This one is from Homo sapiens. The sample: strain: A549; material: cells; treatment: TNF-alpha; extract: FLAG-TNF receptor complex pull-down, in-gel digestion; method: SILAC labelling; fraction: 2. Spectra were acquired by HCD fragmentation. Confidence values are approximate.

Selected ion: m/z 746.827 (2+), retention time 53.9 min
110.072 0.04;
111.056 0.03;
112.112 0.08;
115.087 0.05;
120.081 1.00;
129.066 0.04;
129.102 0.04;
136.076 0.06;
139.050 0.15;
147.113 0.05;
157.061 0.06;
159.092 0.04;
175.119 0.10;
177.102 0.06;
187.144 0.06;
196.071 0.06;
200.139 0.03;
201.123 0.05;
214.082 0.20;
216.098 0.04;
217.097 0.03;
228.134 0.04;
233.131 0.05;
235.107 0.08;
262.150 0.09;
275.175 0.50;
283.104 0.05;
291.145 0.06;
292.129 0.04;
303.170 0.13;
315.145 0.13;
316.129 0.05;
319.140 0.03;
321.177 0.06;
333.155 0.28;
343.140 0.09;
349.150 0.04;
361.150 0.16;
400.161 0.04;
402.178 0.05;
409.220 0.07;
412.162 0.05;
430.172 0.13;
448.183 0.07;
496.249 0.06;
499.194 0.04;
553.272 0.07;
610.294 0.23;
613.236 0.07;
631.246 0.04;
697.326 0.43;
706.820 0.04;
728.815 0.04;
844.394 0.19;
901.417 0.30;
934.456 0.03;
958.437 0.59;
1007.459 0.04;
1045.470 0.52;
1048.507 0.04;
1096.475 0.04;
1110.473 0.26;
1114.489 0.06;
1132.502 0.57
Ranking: {"(ac)-GGGFSSGGFSGGSFSR": "99%"}
Modified residues: acetylation on the N-terminus; Matched intensity: 70%; Observed mass: 1491.639 Da
Fragment matches: imm(F) = 120.081, a2+ = 129.066, b2-H2O+ = 139.050, b2+ = 157.061, y1+ = 175.119, b3-H2O+ = 196.071, b3+ = 214.082, internal-FS-H2O = 217.097, internal-FS = 235.107, y2+ = 262.150, internal-GFS = 292.129, a4+ = 333.155, b4-H2O+ = 343.140, internal-GGFS = 349.150, b4+ = 361.150, y3+ = 409.220, b5-H2O+ = 430.172, b5+ = 448.183, y4+ = 496.249, y5+ = 553.272, y6+ = 610.294, b8-H2O+ = 631.246, y7+ = 697.326, y8+ = 844.394, y9+ = 901.417, y10+ = 958.437, y11+ = 1045.470, y12-H2O+ = 1114.489, y12+ = 1132.502